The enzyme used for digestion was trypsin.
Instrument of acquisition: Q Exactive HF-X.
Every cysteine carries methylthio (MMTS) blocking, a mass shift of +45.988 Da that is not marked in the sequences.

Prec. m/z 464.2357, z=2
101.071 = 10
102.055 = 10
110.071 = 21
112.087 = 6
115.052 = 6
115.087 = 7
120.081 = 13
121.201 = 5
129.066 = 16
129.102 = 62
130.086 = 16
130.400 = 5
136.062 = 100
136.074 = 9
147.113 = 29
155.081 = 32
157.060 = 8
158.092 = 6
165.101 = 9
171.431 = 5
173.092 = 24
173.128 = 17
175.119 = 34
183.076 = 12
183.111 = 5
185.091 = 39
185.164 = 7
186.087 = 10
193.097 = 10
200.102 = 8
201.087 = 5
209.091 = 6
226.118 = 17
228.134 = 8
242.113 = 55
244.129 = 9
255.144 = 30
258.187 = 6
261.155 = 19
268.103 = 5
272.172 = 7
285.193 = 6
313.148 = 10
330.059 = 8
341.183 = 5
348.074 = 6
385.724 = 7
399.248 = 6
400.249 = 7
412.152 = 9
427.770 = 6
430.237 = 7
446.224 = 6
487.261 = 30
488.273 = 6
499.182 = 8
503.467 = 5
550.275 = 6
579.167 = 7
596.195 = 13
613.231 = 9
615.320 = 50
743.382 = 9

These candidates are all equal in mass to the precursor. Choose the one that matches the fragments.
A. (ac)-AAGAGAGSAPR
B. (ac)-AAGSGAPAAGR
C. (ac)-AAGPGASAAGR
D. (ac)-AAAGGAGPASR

A
Matched b and y ion counts: 9 for A, 4 for B, 4 for C and 7 for D.

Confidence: 99%
Fragment ions:
175.119  y1
272.172  y2
430.237  y4
487.261  y5
615.320  y7
743.382  y9
185.091  b2
242.113  b3
313.148  b4
158.092  y1-17
255.144  y2-17
186.087  int(GAG)
200.102  int(AGA)
112.087  R-17 immonium